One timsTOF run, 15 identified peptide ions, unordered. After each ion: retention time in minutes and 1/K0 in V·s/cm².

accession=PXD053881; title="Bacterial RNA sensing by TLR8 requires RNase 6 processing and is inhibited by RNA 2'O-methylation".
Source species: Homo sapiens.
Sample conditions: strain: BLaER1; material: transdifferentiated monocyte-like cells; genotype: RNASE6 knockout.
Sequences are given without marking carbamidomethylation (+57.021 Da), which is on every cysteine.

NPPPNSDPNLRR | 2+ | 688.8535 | 7.7 min | 0.956
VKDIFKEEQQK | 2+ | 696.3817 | 11.2 min | 1.007
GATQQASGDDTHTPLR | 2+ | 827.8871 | 9.7 min | 1.038
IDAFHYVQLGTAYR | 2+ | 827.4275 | 67.1 min | 1.062
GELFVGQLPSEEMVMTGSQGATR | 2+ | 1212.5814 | 79.1 min | 1.273
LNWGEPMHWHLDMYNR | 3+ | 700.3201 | 73.7 min | 0.899
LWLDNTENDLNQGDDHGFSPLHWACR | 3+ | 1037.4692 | 79.1 min | 1.043
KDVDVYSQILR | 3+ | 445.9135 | 47.1 min | 0.754
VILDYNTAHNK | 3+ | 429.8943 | 19.5 min | 0.777
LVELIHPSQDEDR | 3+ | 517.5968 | 35.4 min | 0.826
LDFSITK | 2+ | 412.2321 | 45.4 min | 0.749
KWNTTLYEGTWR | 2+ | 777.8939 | 50.7 min | 1.026
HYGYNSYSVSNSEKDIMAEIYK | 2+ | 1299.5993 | 68.0 min | 1.337
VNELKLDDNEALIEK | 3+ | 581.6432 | 50.4 min | 0.850
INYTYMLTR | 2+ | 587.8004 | 56.3 min | 0.909